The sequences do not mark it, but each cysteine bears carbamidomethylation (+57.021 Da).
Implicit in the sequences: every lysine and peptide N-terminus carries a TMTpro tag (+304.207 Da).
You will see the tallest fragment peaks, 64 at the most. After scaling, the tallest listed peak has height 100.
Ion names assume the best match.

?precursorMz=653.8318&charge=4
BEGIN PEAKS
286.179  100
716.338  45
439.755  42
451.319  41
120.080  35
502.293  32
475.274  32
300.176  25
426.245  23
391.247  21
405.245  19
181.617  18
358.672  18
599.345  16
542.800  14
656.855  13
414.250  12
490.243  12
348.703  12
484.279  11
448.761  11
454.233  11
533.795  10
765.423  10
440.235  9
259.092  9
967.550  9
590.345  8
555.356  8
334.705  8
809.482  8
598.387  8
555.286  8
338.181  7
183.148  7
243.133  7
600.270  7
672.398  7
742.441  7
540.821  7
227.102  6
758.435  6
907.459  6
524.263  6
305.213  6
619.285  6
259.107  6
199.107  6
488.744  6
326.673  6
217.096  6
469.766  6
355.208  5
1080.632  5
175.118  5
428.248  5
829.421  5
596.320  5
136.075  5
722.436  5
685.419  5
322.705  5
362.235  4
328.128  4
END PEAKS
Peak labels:
| m/z | ion |
|---|---|
| 175.118 | y1 |
| 490.243 | y4 |
| 619.285 | y5 |
| 716.338 | y6 |
| 358.672 | y6++ |
| 829.421 | y7 |
| 362.235 | b1 |
| 600.270 | b3 |
| 907.459 | b6 |
| 355.208 | y3-CH4SO |
| 426.245 | y4-CH4SO |
| 555.286 | y5-CH4SO |
| 326.673 | y6-CH4SO++ |
| 765.423 | y7-CH4SO |
| 502.293 | b3-H3PO4 |
| 599.345 | b4-H3PO4 |
| 809.482 | b6-H3PO4 |
| 967.550 | b8-H3PO4 |
| 1080.632 | b9-H3PO4 |
| 120.080 | imm F |
| 305.213 | whole tag |
Matches:
- GAS(+79.97)PPISAIEEFSIIPEAPM(+15.99)R (0.99)
Modified residues: phosphorylation on S3 and oxidation on M20
Molecular formula: C107[13C]7H184N25[15N]2O38PS
Error: +2.0 ppm
Intensity explained: 32%
Bond coverage: 8 of 20
Neutral mass: 2611.298 Da
Order not fixed by the main ion series: A2-S3, P4-I6, S7-I14, A18-M20

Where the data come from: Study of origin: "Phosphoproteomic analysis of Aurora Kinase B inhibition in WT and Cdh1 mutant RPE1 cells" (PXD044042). Sample species: Homo sapiens. Urea lysis, reduction/alkylation, LysC/trypsin digestion, TMT16 labelling, pooling, Fe-NTA phosphopeptide enrichment, StageTip desalting; hrMS2 on Orbitrap Eclipse (flow-through fractionated by basic reverse phase for RTS-SPS-MS3). enzyme=trypsin. Instrument: Orbitrap Eclipse, HCD.